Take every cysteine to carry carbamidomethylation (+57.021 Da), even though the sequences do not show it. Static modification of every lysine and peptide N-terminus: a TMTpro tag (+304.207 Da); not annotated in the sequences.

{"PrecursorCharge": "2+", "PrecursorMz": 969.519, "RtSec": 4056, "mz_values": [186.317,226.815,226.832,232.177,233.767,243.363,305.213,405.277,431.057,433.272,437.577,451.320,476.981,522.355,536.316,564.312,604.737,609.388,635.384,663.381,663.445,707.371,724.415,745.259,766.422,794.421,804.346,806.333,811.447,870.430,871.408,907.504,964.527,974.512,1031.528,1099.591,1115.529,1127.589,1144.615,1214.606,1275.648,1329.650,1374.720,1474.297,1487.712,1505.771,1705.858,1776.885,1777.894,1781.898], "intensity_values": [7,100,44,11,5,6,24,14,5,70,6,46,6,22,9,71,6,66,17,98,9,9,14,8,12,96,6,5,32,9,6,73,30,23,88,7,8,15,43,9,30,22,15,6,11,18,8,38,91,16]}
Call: QMVMIGYSDSAK
Est. probability: 99%
Share of listed intensity explained: 70%
Cleavages seen: 11 of 11
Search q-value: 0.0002
Measured neutral mass: 1937.023 Da
Residues whose order the peaks leave open: none
Peaks accounted for: {"451.320": "y1", "522.355": "y2", "609.388": "y3", "724.415": "y4", "811.447": "y5", "974.512": "y6", "1031.528": "y7", "1144.615": "y8", "1275.648": "y9", "1374.720": "y10", "1505.771": "y11", "433.272": "b1", "564.312": "b2", "663.381": "b3", "794.421": "b4", "907.504": "b5", "964.527": "b6", "1127.589": "b7", "1329.650": "b9", "1487.712": "b11", "405.277": "a1", "536.316": "a2", "635.384": "a3", "766.422": "a4", "1099.591": "a7", "305.213": "tag ion"}

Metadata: The peptides result from digestion with trypsin. The mass spectrometer was Orbitrap Fusion Lumos.